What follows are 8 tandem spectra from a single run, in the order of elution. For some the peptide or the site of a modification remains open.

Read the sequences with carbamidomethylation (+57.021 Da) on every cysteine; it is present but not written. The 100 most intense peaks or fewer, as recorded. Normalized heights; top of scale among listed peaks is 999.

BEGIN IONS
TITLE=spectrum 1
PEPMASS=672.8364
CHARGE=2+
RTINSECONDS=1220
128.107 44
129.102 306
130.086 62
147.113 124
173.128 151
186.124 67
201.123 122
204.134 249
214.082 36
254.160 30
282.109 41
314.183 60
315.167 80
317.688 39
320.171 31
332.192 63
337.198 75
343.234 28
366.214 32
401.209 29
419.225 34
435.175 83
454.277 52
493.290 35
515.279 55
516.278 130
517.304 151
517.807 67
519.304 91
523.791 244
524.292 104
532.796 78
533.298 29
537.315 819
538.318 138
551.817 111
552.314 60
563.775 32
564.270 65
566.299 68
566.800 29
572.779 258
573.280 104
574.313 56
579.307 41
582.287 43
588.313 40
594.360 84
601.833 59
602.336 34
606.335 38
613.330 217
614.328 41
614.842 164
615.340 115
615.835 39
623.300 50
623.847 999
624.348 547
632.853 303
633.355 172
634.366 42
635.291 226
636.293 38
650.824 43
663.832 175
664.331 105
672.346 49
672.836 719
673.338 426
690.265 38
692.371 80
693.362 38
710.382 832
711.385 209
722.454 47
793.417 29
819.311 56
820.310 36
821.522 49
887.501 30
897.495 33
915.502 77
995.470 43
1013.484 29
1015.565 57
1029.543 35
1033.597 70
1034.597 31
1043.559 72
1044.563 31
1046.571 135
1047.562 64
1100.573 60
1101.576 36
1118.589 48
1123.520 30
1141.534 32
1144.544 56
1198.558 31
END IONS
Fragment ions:
129.102	y1-H2O
130.086	y1-NH3
147.113	y1
214.082	b3-H3PO4
343.234	y3
517.304	y10++
517.807	y10++ M+1
551.817	y11-H3PO4++
552.314	y11-H3PO4++ M+1
594.360	y6
623.847	prec-H3PO4++
624.348	prec-H3PO4++ M+1
663.832	prec-H2O++
664.331	prec-H2O++ M+1
722.454	y7
821.522	y8
1033.597	y10
1034.597	y10 M+1
1100.573	b12-H3PO4
1101.576	b12-H3PO4 M+1
1198.558	b12
Peptide: SGS(+79.97)PDVKGPPPVK (likely, 80%) or S(+79.97)GSPDVKGPPPVK (long shot, 10%)
Same sequence; the site is what is uncertain.
Protein match: DNA-binding protein SATB2 (Satb2, Q8VI24)
Position in protein: 18-30

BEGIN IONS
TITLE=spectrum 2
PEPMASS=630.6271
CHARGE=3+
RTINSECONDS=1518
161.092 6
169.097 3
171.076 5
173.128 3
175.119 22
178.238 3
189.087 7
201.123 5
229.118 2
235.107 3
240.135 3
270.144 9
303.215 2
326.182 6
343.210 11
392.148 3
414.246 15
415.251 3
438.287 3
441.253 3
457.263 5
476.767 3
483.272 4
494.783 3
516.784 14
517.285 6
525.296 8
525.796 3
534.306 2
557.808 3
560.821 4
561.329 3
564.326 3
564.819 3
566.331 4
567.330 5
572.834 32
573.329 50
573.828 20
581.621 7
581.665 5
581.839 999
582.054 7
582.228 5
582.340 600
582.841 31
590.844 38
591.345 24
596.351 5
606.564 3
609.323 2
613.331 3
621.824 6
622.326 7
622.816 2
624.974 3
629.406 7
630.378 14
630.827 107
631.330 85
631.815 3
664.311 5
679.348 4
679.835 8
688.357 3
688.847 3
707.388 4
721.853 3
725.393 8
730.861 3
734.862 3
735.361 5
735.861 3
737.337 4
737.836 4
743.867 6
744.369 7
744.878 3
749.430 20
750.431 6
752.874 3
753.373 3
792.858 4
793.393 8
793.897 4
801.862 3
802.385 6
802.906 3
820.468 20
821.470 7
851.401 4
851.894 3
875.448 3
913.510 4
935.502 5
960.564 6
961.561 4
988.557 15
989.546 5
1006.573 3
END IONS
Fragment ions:
161.092	a2
171.076	b2-H2O
175.119	y1
189.087	b2
270.144	b3-H2O
303.215	y2
457.263	y8-H3PO4++
679.835	y11++
688.357	y12-H3PO4++
737.337	y12++
737.836	y12++ M+1
752.874	y13-H3PO4++
753.373	y13-H3PO4++ M+1
792.858	y13-H2O++
801.862	y13++
851.401	y14++
913.510	y8-H3PO4
Peptide: STVEDFEANTS(+79.97)PTKKR (long shot, 35%) or S(+79.97)TVEDFEANTSPTKKR (long shot, 10%) or STVEDFEANTSPT(+79.97)KKR (long shot, 5%)
Same sequence; the site is what is uncertain.

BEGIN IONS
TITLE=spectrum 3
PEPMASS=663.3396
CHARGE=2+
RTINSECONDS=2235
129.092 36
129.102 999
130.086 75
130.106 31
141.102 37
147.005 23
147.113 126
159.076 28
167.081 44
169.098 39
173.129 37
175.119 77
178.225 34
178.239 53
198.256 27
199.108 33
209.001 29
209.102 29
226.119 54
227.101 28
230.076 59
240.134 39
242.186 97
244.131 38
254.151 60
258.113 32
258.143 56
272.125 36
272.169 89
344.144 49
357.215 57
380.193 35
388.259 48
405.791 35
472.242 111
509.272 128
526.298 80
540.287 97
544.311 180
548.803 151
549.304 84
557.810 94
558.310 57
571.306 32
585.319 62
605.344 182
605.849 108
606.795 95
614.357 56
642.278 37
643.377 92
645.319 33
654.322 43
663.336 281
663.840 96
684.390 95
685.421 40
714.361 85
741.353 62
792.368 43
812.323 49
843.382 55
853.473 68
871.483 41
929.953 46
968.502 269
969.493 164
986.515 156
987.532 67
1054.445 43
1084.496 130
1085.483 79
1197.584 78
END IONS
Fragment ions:
129.102	y1-H2O
130.086	y1-NH3
130.106	y1-H2O M+1
147.113	y1
242.186	b2
258.143	y2-NH3
344.144	int(DDI)
357.215	b3
388.259	y3
472.242	b4
544.311	y5-H3PO4
557.810	y10-H3PO4++
558.310	y10-H3PO4++ M+1
585.319	b5
606.795	y10++
614.357	prec-H3PO4++
642.278	y5
643.377	y6-H3PO4
654.322	prec-H2O++
663.336	prec++
663.840	prec++ M+1
684.390	b6
741.353	y6
871.483	y8-H3PO4
986.515	y9-H3PO4
1084.496	y9
Peptide: IKDDIVSS(+79.97)LQK (likely, 65%) or IKDDIVS(+79.97)SLQK (long shot, 30%)
Same sequence; the site is what is uncertain.
Protein match: Protein FAM81A (Fam81a, Q3UXZ6)
Position in protein: 51-61

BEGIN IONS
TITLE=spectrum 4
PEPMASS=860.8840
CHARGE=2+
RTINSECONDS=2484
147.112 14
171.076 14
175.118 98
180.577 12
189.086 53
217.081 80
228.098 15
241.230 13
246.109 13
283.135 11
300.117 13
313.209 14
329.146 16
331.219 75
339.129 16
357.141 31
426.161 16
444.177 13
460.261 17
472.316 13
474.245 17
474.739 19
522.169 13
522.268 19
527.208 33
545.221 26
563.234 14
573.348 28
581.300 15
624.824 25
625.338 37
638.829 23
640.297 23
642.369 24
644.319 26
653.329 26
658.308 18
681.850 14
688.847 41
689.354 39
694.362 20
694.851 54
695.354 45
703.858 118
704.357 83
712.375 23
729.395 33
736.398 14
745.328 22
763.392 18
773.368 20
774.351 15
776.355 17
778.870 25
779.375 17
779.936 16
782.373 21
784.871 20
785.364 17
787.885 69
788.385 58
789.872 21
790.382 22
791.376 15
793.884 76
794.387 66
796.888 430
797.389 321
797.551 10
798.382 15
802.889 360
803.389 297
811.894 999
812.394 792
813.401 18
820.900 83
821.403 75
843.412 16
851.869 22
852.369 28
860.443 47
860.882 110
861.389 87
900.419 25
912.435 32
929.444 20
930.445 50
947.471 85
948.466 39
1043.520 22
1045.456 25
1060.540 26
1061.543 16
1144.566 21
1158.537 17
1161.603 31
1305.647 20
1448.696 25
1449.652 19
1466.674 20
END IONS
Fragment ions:
175.118	y1
189.086	a2
217.081	b2
228.098	int(TGS-H2O)
246.109	int(TGS)
300.117	b3-H2O
313.209	y2-H2O
331.219	y2
357.141	b4-H2O
444.177	b5-H2O
460.261	y3
474.245	y8-H3PO4++
545.221	b6-H2O
563.234	b6
573.348	y4
581.300	y10-H3PO4++
624.824	y11-H3PO4++
642.369	y5-H3PO4
653.329	y12-H3PO4++
658.308	b7-H2O
703.858	y13-H3PO4++
704.357	y13-H3PO4++ M+1
729.395	y6-H3PO4
745.328	b8-H2O
811.894	prec-H3PO4++
812.394	prec-H3PO4++ M+1
851.869	prec-H2O++
852.369	prec-NH3++
860.882	prec++
861.389	prec++ M+1
947.471	y8-H3PO4
948.466	y8-H3PO4 M+1
1045.456	y8
1060.540	y9-H3PO4
1061.543	y9-H3PO4 M+1
1158.537	y9
1161.603	y10-H3PO4
1305.647	y12-H3PO4
1448.696	b14-H3PO4
Peptide: SETGSTISMSS(+79.97)LERR (likely, 70%) or SETGSTISMS(+79.97)SLERR (long shot, 20%) or SETGSTIS(+79.97)MSSLERR (long shot, 5%)
Same sequence; the site is what is uncertain.

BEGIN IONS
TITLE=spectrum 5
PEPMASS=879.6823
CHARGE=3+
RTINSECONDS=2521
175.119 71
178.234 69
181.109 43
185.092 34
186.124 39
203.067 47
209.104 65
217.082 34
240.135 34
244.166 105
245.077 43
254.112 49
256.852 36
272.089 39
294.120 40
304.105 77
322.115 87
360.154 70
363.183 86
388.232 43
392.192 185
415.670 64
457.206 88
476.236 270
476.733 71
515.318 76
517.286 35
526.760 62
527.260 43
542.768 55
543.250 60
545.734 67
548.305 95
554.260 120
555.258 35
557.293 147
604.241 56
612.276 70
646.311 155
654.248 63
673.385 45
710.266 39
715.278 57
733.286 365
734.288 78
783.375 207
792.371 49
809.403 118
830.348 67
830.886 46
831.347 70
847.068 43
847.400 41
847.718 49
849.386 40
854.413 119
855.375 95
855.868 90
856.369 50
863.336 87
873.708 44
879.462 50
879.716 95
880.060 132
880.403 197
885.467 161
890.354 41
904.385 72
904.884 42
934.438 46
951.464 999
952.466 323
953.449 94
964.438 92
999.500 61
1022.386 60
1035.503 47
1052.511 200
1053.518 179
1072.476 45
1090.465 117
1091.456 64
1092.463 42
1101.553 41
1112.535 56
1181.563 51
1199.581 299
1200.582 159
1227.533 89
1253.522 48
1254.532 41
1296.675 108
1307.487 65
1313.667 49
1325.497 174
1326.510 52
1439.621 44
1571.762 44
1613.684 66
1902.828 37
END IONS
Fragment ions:
363.183	y3
415.670	b7++
545.734	y11-H3PO4++
548.305	y5
604.241	b5
646.311	y6-NH3
715.278	b6-H2O
733.286	b6
734.288	b6 M+1
792.371	y7
830.348	b7
831.347	b7 M+1
855.375	y16-H3PO4++
964.438	y9
1090.465	y11-H3PO4
1253.522	y12-H3PO4
1254.532	y12-H3PO4 M+1
Peptide: KNDMDEPPPFDYGS(+79.97)GDEDGKSEK (very likely, 90%)
PTMs: phosphorylation on S14
Protein match: Chromodomain-helicase-DNA-binding protein 5 (Chd5, A2A8L1)
Position in protein: 547-569

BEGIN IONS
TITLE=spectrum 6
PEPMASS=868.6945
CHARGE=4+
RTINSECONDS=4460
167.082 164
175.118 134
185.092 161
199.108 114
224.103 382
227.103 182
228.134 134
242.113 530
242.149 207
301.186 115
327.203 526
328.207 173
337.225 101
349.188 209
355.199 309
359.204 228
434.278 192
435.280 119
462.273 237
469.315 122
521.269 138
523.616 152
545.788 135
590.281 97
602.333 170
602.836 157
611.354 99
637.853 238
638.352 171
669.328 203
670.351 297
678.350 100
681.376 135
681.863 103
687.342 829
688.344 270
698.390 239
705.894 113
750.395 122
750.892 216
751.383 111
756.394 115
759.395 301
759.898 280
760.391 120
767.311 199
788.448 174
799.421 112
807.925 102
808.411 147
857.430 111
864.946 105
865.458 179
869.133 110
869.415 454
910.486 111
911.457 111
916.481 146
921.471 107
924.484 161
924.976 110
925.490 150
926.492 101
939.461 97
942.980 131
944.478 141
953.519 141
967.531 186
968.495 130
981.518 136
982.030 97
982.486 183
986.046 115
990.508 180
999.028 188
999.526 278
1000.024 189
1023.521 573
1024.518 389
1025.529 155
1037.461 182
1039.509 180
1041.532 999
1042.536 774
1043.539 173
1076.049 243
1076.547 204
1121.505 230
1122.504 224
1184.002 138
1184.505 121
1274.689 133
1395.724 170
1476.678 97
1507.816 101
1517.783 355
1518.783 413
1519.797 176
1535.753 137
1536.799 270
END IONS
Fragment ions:
175.118	y1
224.103	int(PSG-H2O)
242.113	int(PSG)
349.188	int(PPPG)
355.199	int(GLPS)
359.204	y3
462.273	int(PPPGL)
521.269	y11++
545.788	b10++
590.281	y6
602.333	b11++
602.836	b11++ M+1
611.354	b5
637.853	b12++
638.352	b12++ M+1
669.328	y7-H2O
681.376	b13++
687.342	y7
688.344	y7 M+1
698.390	b6
759.395	b15-H3PO4++
759.898	b15-H3PO4++ M+1
807.925	b16-H3PO4++
944.478	y10
953.519	b9
982.486	b19++
990.508	b30+++
1023.521	y11-H2O
1024.518	y11-H2O M+1
1025.529	y11-H2O M+2
1041.532	y11
1042.536	y11 M+1
1043.539	y11 M+2
1274.689	b12
1395.724	y15
1517.783	b15-H3PO4
1518.783	b15-H3PO4 M+1
1519.797	b15-H3PO4 M+2
1535.753	y32-H2O++
Peptide: RLNNLSPASHLASSS(+79.97)PPPGLPSGLPSGLPSGSPSR (toss-up, 50%) or RLNNLSPASHLASS(+79.97)SPPPGLPSGLPSGLPSGSPSR (long shot, 25%) or RLNNLSPASHLAS(+79.97)SSPPPGLPSGLPSGLPSGSPSR (long shot, 20%)
Same sequence; the site is what is uncertain.
Protein match: SRC kinase signaling inhibitor 1 (Srcin1, Q9QWI6)
Position in protein: 361-395

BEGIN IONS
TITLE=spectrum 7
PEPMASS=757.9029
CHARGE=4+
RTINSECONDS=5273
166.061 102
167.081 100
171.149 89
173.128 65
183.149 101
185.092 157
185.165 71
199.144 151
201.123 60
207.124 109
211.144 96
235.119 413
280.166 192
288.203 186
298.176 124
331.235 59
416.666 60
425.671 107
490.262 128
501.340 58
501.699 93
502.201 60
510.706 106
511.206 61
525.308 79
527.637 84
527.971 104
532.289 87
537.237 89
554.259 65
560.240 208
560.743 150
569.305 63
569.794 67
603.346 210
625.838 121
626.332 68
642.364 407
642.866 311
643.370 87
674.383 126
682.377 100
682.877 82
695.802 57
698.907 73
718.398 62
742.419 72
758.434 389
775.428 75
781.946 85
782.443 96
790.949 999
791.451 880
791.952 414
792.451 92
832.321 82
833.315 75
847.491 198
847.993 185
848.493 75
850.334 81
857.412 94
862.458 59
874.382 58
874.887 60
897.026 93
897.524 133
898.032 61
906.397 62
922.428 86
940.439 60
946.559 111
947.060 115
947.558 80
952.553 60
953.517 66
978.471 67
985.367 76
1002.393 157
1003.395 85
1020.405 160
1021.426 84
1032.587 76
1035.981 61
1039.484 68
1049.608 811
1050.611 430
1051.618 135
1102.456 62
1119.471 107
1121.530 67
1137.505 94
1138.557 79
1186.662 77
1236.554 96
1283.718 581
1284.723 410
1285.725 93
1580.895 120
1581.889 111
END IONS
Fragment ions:
167.081	int(PS-H2O)
171.149	int(VV-CO)
183.149	int(IP-CO)
185.092	int(PS)
199.144	int(VV)
201.123	y2-NH3
207.124	int(PH-CO)
211.144	int(IP)
235.119	int(PH)
280.166	int(IPS-H2O)
298.176	int(IPS)
331.235	y3
501.340	y5
525.308	y10++
527.637	y15+++
527.971	y15+++ M+1
532.289	int(PSIPH)
554.259	b5-H3PO4
642.364	y12++
642.866	y12++ M+1
643.370	y12++ M+2
698.907	y13++
742.419	y14++
781.946	y15-H2O++
782.443	y15-NH3++
790.949	y15++
791.451	y15++ M+1
791.952	y15++ M+2
792.451	y15++ M+3
832.321	b7-H2O
847.491	y16++
847.993	y16++ M+1
848.493	y16++ M+2
850.334	b7
897.026	y17++
897.524	y17++ M+1
898.032	y17++ M+2
940.439	b9-H3PO4
946.559	y18++
947.060	y18++ M+1
947.558	y18++ M+2
952.553	y9
1020.405	b9-H2O
1032.587	y10-NH3
1049.608	y10
1050.611	y10 M+1
1051.618	y10 M+2
1119.471	b10-H2O
1186.662	y11
1236.554	b11
1283.718	y12
1284.723	y12 M+1
1285.725	y12 M+2
1580.895	y15
1581.889	y15 M+1
Peptide: QEINS(+79.97)PTSTVVVIPSIPHPSLNHGLLAK (very likely, 95%)
PTMs: phosphorylation on S5
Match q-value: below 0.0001
Protein match: Neurobeachin (Nbea, Q9EPN1)
Position in protein: 1592-1619

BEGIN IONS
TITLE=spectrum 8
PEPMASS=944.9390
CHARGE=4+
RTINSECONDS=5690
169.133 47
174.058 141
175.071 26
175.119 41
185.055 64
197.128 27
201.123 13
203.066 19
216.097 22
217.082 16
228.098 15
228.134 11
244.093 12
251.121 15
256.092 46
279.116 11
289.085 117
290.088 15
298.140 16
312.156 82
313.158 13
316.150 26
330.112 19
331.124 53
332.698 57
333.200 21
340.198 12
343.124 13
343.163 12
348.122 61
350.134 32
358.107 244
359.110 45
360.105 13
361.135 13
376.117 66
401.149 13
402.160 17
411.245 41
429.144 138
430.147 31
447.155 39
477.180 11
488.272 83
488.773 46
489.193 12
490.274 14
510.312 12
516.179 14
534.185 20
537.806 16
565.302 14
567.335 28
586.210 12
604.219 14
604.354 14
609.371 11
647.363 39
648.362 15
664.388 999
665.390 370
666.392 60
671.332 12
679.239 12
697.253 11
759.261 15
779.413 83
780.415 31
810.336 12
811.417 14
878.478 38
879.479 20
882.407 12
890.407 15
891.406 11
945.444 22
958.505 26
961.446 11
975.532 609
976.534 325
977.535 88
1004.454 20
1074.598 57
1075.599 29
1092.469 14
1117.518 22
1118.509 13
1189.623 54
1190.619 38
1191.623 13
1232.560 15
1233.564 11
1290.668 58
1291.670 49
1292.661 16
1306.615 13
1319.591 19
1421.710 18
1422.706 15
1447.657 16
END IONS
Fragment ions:
169.133	int(VP-CO)
174.058	b1
175.071	int(DS-CO)
175.119	y1
185.055	int(DS-H2O)
197.128	int(VP)
201.123	int(LS)
203.066	int(DS)
216.097	int(SQ)
217.082	int(TD)
228.134	int(IN)
244.093	int(QD)
251.121	int(FM-CO)
279.116	int(FM)
289.085	b2
290.088	b2 M+1
298.140	int(LSD-H2O)
312.156	int(DVP)
313.158	int(DVP) M+1
316.150	int(LSD)
331.124	int(SQD)
332.698	y6++
333.200	y6++ M+1
340.198	int(PNK)
343.163	int(DIN)
348.122	a3
350.134	int(SDF)
358.107	b3-H2O
359.110	b3-H2O M+1
361.135	int(DSAS)
376.117	b3
402.160	int(ASQD)
411.245	y3
429.144	b4-H2O
430.147	b4-H2O M+1
447.155	b4
488.272	y9++
488.773	y9++ M+1
490.274	int(PGVVH)
510.312	y4
516.179	b5-H2O
534.185	b5
537.806	y10++
567.335	y5
609.371	int(PNKGVL)
647.363	y6-NH3
648.362	y6-NH3 M+1
664.388	y6
665.390	y6 M+1
666.392	y6 M+2
759.261	b7-H2O
779.413	y7
780.415	y7 M+1
878.478	y8
879.479	y8 M+1
958.505	y9-NH3
975.532	y9
976.534	y9 M+1
977.535	y9 M+2
1074.598	y10
1075.599	y10 M+1
1189.623	y11
1190.619	y11 M+1
1191.623	y11 M+2
1290.668	y12
1291.670	y12 M+1
1421.710	y13
1422.706	y13 M+1
Peptide: (+42.01)-MDSASQDINLNS(+79.97)PNKGVLSDFMTDVPVDPGVVHR (likely, 75%) or (+42.01)-MDSASQDINLNSPNKGVLS(+79.97)DFMTDVPVDPGVVHR (long shot, 20%)
Same sequence; the site is what is uncertain.
Protein match: Tumor protein D54 (Tpd52l2, Q9CYZ2)
Position in protein: 1-34

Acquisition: Biological source: Mus musculus. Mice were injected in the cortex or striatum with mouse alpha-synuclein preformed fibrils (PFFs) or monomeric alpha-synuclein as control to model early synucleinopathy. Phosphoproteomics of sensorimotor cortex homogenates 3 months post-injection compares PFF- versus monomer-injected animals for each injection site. Sample details: strain: C57; material: sensorimotor cortex homogenate; treatment: alpha-synuclein preformed fibrils; time: 3 months post-injection; extract: phosphopeptide enrichment (PolyMAC). Cleavage enzyme: trypsin. Acquisition details: instrument Orbitrap Fusion Lumos, fragmentation HCD.